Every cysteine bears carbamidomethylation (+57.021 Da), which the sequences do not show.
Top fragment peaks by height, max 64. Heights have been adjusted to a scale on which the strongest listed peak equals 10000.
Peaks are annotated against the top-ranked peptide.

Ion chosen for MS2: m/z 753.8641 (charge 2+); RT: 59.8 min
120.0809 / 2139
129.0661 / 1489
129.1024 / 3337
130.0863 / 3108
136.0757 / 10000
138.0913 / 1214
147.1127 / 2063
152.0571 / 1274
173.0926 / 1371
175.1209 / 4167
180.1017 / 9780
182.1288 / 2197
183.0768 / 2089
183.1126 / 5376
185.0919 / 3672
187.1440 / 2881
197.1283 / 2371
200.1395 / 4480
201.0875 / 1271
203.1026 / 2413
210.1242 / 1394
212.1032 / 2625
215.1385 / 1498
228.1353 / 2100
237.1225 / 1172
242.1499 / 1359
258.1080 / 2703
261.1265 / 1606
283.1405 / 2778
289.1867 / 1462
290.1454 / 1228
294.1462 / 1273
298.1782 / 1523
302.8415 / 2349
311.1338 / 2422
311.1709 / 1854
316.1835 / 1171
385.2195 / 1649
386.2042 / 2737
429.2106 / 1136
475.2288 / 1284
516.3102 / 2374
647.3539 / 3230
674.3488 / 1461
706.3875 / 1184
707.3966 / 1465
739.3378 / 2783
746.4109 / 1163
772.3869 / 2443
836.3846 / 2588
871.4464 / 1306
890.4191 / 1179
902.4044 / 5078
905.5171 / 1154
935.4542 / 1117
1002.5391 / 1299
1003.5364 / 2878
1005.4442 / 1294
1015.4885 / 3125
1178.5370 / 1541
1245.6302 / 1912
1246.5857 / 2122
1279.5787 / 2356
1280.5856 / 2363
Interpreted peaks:
- y1 +R, 175.1209
- y6, 739.3378
- y7 +Y, 902.4044
- y8 +L, 1015.4885
- y9 +Y, 1178.5370
- y10 +T, 1279.5787
- b2 +QV, 228.1353
- b2-18, 210.1242
- b3-18, 311.1709
- b8-18, 935.4542
- a2, 200.1395
- Y immonium, 136.0757
- y10+i, 1280.5856
Best candidate: QVTYLYANSYER [0.99]
Mods: none
Theoretical neutral mass: 1505.7151 Da
Precursor error: -0.9 ppm
Share of listed intensity explained: 28%
Protein: Fructose repressor (Catabolite repressor/activator) (LacI-family transcriptional regulator) (fruR, B4F121)
Measured neutral mass: 1505.714 Da

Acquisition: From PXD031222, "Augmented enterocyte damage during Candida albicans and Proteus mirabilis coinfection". The study's record names Candida albicans and Proteus mirabilis HI4320. The sample: strain: HI4320; medium: KBM cell culture medium; treatment: none (unconditioned medium); time: 5 h. Proteins were digested with trypsin. The mass spectrometer used for acquisition was Q Exactive HF.